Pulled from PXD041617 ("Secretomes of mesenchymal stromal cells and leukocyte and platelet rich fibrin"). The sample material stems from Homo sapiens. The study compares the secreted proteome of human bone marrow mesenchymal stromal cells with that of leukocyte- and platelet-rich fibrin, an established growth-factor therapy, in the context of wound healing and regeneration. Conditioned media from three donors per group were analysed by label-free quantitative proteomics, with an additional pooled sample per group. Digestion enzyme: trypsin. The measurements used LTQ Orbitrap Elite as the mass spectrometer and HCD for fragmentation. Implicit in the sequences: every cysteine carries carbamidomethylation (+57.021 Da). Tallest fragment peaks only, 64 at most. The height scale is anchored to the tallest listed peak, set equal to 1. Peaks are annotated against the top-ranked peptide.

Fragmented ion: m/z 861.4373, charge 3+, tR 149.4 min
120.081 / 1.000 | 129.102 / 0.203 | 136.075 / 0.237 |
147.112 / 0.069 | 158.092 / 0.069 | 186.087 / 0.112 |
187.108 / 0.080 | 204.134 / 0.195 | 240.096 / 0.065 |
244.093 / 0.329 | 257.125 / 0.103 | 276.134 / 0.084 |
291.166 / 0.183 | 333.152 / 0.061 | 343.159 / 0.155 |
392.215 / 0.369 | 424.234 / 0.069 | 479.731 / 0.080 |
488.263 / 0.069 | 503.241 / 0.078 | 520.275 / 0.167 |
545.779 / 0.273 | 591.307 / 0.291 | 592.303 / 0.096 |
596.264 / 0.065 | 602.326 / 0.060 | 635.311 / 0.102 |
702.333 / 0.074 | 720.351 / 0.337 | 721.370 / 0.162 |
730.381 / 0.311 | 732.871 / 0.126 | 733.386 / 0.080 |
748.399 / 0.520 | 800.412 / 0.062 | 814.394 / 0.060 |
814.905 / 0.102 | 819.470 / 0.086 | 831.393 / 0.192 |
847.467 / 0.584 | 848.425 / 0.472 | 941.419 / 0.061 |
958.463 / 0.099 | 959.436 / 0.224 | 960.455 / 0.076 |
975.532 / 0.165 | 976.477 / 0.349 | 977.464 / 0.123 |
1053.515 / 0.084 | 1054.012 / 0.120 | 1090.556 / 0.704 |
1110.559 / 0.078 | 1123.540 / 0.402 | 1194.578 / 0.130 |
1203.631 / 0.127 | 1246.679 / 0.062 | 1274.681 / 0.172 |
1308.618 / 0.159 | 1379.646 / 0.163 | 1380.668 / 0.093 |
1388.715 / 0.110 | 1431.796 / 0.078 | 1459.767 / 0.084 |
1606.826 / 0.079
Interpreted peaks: 147.112 -> y1 +K; 204.134 -> y2 +G; 291.166 -> y3 +S; 392.215 -> y4 +T; 520.275 -> y5 +Q; 591.307 -> y6 +A; 720.351 -> y7 +E; 848.425 -> y8 +Q; 976.477 -> y9 +Q; 1123.540 -> y10 +F; 1194.578 -> y11 +A; 1308.618 -> y12 +N; 1379.646 -> y13 +A; 635.311 -> b5; 748.399 -> b6 +L; 847.467 -> b7 +V; 424.234 -> b7²⁺; 975.532 -> b8 +Q; 488.263 -> b8²⁺; 1090.556 -> b9 +D; 545.779 -> b9²⁺; 1203.631 -> b10 +L; 602.326 -> b10²⁺; 1274.681 -> b11 +A; 1388.715 -> b12 +N; 1459.767 -> b13 +A; 730.381 -> b13²⁺; 1606.826 -> b14 +F; 129.102 -> y1-H2O; 187.108 -> y2-NH3; 503.241 -> y5-NH3; 702.333 -> y7-H2O; 831.393 -> y8-NH3; 958.463 -> y9-H2O; 959.436 -> y9-NH3; 479.731 -> y9-H2O²⁺; 721.370 -> b13-H2O²⁺; 819.470 -> a7; 1246.679 -> a11; 158.092 -> int AN-CO; 186.087 -> int AN; 244.093 -> int QD; 257.125 -> int QQ; 276.134 -> int FQ; 343.159 -> int VQD; 120.081 -> F immonium
Ranking:
1) ERFTTLVQDLANAFQQEAQTSGK (high)
Modified residues: none; Share of listed intensity explained: 86%; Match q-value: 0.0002; Species: Homo sapiens; Observed mass: 2581.290 Da